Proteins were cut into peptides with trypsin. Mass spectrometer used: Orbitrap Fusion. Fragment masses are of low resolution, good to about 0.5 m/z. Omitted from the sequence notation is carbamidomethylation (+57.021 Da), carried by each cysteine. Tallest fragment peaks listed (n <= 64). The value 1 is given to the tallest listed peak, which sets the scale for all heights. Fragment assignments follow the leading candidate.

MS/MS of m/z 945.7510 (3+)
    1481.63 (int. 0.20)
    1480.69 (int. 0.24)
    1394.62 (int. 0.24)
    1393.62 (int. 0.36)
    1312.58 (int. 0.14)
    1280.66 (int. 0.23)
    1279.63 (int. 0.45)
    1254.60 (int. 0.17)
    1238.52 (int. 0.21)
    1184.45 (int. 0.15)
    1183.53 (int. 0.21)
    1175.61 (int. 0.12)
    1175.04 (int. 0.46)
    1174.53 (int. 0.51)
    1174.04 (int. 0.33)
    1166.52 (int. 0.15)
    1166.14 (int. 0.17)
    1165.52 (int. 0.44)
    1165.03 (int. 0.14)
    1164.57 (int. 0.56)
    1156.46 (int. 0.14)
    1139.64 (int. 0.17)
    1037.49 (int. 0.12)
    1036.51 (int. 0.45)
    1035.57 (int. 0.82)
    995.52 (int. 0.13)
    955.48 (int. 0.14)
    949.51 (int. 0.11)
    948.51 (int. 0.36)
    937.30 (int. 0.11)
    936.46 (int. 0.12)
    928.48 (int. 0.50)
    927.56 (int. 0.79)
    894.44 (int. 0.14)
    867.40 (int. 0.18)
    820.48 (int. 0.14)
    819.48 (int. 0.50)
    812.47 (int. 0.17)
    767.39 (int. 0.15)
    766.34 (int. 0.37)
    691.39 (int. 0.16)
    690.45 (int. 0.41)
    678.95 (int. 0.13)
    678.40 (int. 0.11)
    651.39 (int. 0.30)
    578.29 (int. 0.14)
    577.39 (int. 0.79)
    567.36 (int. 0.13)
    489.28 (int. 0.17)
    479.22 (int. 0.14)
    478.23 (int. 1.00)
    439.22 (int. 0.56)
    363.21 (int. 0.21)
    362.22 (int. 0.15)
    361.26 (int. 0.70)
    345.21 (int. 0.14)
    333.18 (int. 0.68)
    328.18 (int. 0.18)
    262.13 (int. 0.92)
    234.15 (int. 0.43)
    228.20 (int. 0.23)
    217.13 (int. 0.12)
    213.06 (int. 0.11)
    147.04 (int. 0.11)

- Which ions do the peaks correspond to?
  147.04 is y1 +K, 363.21 is y3 +ES, 478.23 is y4 +D, 577.39 is y5 +V, 690.45 is y6 +I, 819.48 is y7 +E, 948.51 is y8 +E, 1035.57 is y9 +S, 1164.57 is y10 +E, 1279.63 is y11 +D, 1393.62 is y12 +N, 1480.69 is y13 +S, 1174.04 is y21^2+, 1238.52 is y22^2+ +K, 262.13 is b3 +GGF, 361.26 is b4 +V, 489.28 is b5 +K, 812.47 is b8 +PPE, 927.56 is b9 +D, 1139.64 is b11 +PD, 1254.60 is b12 +D, 678.40 is b13^2+ +T, 217.13 is y2-17, 345.21 is y3-18, 1165.03 is y21-18^2+, 234.15 is y2 or a3, 362.22 is b4 isotope, 479.22 is y4 isotope, 578.29 is y5 isotope, 691.39 is y6 isotope, 820.48 is y7 isotope, 928.48 is b9 isotope, 949.51 is y8 isotope, 1036.51 is y9 isotope, 1280.66 is y11 isotope, 1394.62 is y12 isotope, 1481.63 is y13 isotope

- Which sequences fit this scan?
  GGFVKPPEDPDDTSNDESEEIVDESK (0.99)

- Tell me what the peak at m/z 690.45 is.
  The ion y6 gives the peak at m/z 690.45; it corresponds to the last 6 residues (IVDESK), charge 1+.